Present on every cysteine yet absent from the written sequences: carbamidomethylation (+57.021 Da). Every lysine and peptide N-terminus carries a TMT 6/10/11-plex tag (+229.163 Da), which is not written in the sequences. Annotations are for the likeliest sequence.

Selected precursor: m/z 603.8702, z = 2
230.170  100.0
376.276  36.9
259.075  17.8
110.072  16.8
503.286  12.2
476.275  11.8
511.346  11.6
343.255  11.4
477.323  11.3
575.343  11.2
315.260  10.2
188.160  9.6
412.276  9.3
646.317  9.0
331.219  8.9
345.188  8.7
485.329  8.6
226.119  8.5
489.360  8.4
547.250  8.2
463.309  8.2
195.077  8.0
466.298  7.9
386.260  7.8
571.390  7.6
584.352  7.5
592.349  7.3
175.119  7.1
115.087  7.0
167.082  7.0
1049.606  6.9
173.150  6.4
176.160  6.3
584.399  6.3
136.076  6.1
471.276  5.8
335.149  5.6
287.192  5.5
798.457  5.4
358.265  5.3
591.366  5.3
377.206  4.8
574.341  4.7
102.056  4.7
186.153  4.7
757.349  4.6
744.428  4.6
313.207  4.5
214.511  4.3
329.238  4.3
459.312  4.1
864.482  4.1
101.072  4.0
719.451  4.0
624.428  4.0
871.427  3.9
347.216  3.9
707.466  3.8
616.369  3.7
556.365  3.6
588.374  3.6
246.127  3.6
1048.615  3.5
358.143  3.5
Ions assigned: 376.28 (y1); 489.36 (y2); 864.48 (y6); 343.26 (b1); 503.29 (b2); 358.27 (y1-H2O); 315.26 (a1); 230.17 (tag ion)
Candidate sequences:
  LCASGIK [good, 90%]
Elemental formula: C47[13C]8H97N11[15N]2O14S
Theoretical neutral mass: 1205.7208 Da
Intensity explained: 33%
Bond coverage: 4 of 6
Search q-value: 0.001
From protein: T-cell antigen CD7 (Cd7, P50283)
Protein's organism: Mus musculus
Measured neutral mass: 1205.726 Da
Order not shown by the fragments: A3-G5

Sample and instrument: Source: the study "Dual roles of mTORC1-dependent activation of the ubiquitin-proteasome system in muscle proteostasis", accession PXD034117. Sample organism: Mus musculus. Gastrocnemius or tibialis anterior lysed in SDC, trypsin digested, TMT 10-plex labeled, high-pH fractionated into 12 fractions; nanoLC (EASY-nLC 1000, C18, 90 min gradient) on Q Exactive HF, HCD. Conditions of this sample: material: skeletal muscle. The proteins were cleaved with trypsin. Recorded on Q Exactive HF.